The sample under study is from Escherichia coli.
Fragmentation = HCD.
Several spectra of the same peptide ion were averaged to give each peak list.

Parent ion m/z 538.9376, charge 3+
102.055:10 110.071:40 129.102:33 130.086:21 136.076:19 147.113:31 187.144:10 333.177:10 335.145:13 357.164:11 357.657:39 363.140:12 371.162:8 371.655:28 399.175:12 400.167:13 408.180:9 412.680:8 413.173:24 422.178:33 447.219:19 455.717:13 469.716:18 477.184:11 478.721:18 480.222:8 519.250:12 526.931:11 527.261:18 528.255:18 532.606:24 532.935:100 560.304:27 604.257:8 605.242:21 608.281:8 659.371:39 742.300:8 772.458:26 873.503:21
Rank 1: Q[-17.0265]GGHNAGHTLVINGEK - very strong
Calculated monoisotopic mass: 1613.7910 Da
Ions assigned: E immonium = 102.055, H immonium = 110.071, y1-18 = 129.102, y1-17 = 130.086, y1 = 147.113, y3 = 333.177, a4 = 335.145, b4 = 363.140, b8(2+) = 371.655, b9-18(2+) = 413.173, b9(2+) = 422.178, y4 = 447.219, b10-18(2+) = 469.716, b5 = 477.184, b10(2+) = 478.721, b11-18(2+) = 519.250, b11(2+) = 528.255, precursor-18(3+) = 532.935, y5 = 560.304, b7 = 605.242, y6 = 659.371, b8 = 742.300, y7 = 772.458, y8 = 873.503